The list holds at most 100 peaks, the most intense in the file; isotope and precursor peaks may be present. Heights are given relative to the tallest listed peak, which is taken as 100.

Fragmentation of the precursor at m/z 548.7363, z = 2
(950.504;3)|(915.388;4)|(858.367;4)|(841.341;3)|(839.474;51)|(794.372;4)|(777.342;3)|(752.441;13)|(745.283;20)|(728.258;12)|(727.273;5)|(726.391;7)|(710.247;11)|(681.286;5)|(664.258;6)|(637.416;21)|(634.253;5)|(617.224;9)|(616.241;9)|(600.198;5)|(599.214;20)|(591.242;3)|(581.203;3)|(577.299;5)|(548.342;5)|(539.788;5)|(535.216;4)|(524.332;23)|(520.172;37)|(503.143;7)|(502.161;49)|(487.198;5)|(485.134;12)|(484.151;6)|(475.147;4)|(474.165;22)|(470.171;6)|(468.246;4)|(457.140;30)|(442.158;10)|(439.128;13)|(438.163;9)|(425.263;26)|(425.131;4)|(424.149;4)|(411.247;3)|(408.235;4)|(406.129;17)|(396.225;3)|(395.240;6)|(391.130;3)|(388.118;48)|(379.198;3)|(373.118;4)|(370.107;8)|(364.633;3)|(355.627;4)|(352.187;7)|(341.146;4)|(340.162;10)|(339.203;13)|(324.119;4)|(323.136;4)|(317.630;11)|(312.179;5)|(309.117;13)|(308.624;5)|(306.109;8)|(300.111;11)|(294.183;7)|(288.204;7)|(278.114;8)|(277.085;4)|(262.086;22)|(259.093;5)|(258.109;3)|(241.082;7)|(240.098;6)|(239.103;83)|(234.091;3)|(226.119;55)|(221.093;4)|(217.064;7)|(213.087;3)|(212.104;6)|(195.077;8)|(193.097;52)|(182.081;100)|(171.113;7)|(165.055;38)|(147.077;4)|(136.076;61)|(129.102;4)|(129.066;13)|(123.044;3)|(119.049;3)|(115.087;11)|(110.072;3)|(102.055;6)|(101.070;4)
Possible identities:
1. EEM(+15.99)NPQLGY | 0.99
Modifications: oxidation on M3
Elemental formula: C46H69N11O18S
Precursor mass error: +3.4 ppm
Bond coverage: 7 of 8
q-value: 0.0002
Protein: E3 ubiquitin-protein ligase UBR3 (UBR3, Q6ZT12)
Residues the ladder does not order: none
Labelled peaks: 182.081: y1, 239.103: y2, 352.187: y3, 577.299: y5, 259.093: b2, 406.129: b3, 520.172: b4, 617.224: b5, 745.283: b6, 858.367: b7, 915.388: b8, 221.093: y2-H2O, 241.082: b2-H2O, 388.118: b3-H2O, 502.161: b4-H2O, 503.143: b4-NH3, 599.214: b5-H2O, 600.198: b5-NH3, 681.286: b6-CH4SO, 727.273: b6-H2O, 728.258: b6-NH3, 794.372: b7-CH4SO, 841.341: b7-NH3, 102.055: a1, 171.113: int LG, 212.104: int NP, 226.119: int PQ, 234.091: int M(+15.99)N-CO, 262.086: int M(+15.99)N, 277.085: int EM(+15.99), 339.203: int PQL, 340.162: int NPQ, 373.118: int EM(+15.99)N-H2O, 391.130: int EM(+15.99)N, 396.225: int PQLG, 487.198: int M(+15.99)NPQ, 101.070: imm(Q), 136.076: imm(Y)

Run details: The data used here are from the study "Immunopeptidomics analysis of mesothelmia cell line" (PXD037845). The sample material stems from Homo sapiens. Was there a digestion step? No, the peptides were measured without protease treatment. MS used: Orbitrap Fusion.